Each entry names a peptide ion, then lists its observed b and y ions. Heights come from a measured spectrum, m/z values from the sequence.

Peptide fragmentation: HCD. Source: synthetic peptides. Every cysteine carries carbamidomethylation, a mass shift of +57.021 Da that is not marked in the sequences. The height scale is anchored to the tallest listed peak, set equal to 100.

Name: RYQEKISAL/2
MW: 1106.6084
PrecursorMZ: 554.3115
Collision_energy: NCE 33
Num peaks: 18
132.10 25 y1
203.14 27 y2
289.14 1 b4++
290.17 15 y3
320.17 7 b2
353.19 10 b5++
403.26 3 y4
409.73 47 b6++
448.23 23 b3
453.25 41 b7++
488.76 39 b8++
577.27 76 b4
660.39 1 y6
705.37 100 b5
818.45 56 b6
905.48 12 b7
951.51 1 y8
976.52 5 b8

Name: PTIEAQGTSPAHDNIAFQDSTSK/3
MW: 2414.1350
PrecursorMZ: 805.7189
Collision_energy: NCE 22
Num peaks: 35
147.11 6 y1
199.11 62 b2
234.14 8 y2
312.19 21 b3
422.22 19 y4
441.23 54 b4
512.27 36 b5
537.25 9 y5
595.79 18 b12++
640.33 32 b6
653.31 19 b13++
665.31 10 y6
681.82 24 y12++
697.35 7 b7
710.33 26 b14++
765.86 46 y14++
766.87 52 b15++
798.40 9 b8
802.39 17 b16++
809.38 32 y15++
812.38 26 y7
859.90 23 y16++
883.42 46 y8
885.43 13 b9
888.41 100 y17++
952.44 48 y18++
987.96 78 y19++
996.50 12 y9
997.47 13 b19++
1052.48 77 y20++
1109.02 64 y21++
1110.54 19 y10
1159.55 27 y22++
1225.57 7 y11
1530.72 5 y14

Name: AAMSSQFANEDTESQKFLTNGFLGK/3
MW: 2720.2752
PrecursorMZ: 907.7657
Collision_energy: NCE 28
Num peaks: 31
143.08 16 b2
147.11 8 y1
204.13 18 y2
261.16 5 y5++
274.12 19 b3
317.22 14 y3
361.15 24 b4
448.19 4 b5
464.29 5 y4
521.31 8 y5
576.24 10 b6
626.86 4 y11++
635.35 11 y6
670.37 10 y12++
723.31 9 b7
734.89 4 y13++
736.40 20 y7
785.42 12 y14++
842.93 12 y15++
849.48 13 y8
964.47 50 y17++
996.55 19 y9
999.99 94 y18++
1073.53 100 y19++
1124.65 6 y10
1137.56 26 y20++
1181.07 45 y21++
1224.59 51 y22++
1252.70 8 y11
1290.11 10 y23++
1339.74 9 y12

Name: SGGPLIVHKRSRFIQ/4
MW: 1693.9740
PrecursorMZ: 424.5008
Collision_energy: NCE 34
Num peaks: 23
145.06 15 b2
147.08 7 y1
202.08 3 b3
260.16 1 y2
299.14 3 b4
357.88 2 y8+++
390.90 1 y9+++
403.74 1 y6++
412.22 3 b5
428.59 1 y10+++
466.29 1 y11+++
467.78 7 y7++
498.64 14 y12+++
517.65 3 y13+++
525.30 1 b6
536.31 24 y8++
563.33 3 y4
585.85 61 y9++
642.39 100 y10++
650.36 3 y5
698.93 79 y11++
747.46 10 y12++
775.97 1 y13++

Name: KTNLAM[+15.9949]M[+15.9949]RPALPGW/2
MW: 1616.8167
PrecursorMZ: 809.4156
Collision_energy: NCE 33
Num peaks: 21
205.10 16 y1
230.15 7 b2
262.12 21 y2
344.19 5 b3
359.17 100 y3
457.28 5 b4
472.26 6 y4
489.75 1 b8++
528.31 6 b5
573.79 5 b10++
630.33 12 b11++
640.35 5 y6
678.86 2 b12++
707.37 3 b13++
796.45 8 y7
943.48 3 y8
1090.52 4 y9
1161.55 6 y10
1259.66 8 b11
1274.64 2 y11
1388.68 2 y12

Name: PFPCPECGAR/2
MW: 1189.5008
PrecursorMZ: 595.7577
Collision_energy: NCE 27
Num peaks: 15
175.12 1 y1
245.13 17 b2
303.18 1 y3
342.18 1 b3
345.16 2 y6++
425.17 6 y7++
463.21 1 y4
473.70 100 y8++
502.21 2 b4
547.23 16 y9++
592.25 1 y5
689.30 44 y6
849.33 7 y7
946.39 72 y8
1093.46 3 y9

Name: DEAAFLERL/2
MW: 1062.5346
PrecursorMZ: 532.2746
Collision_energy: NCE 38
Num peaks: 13
132.10 1 y1
245.08 100 b2
288.20 12 y2
316.11 37 b3
339.20 2 y5++
387.15 5 b4
417.25 24 y3
530.33 34 y4
534.22 1 b5
677.40 55 y5
748.44 43 y6
819.47 41 y7
948.51 1 y8